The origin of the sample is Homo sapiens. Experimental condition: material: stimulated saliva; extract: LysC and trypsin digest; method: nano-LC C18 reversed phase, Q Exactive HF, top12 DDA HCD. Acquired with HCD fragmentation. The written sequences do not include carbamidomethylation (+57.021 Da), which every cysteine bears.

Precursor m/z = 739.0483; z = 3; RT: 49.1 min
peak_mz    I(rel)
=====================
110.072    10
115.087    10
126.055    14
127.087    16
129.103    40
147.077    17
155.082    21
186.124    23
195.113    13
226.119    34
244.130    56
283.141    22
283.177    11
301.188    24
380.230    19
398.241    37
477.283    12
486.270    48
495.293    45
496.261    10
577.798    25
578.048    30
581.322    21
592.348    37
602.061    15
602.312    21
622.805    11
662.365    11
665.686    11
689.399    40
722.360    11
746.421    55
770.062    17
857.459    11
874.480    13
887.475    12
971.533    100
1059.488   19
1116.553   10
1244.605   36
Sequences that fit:
* GKPQGPPPQGGN[+0.9840]QPQGPPPPPGK - moderate
* GKPQGPPPQGGNQ[+0.9840]PQGPPPPPGK - very low
Too few site-determining ions to place the modification firmly.
Labelled peaks (top candidate): 127.09 -> internal-GP-28 | 129.10 -> y1-18 | 155.08 -> internal-GP | 186.12 -> b2 | 195.11 -> internal-PP | 226.12 -> b5-17(2+) | 283.14 -> internal-PQG | 283.18 -> b3 | 301.19 -> y3 | 380.23 -> y4-18 | 398.24 -> y4 | 486.27 -> y10(2+) | 495.29 -> y5 | 592.35 -> y6 | 622.81 -> b13(2+) | 662.37 -> b7 | 689.40 -> y7 | 746.42 -> y8 | 857.46 -> y9-17 | 874.48 -> y9 | 887.48 -> b9 | 971.53 -> y10 | 1116.55 -> b12 | 1244.61 -> b13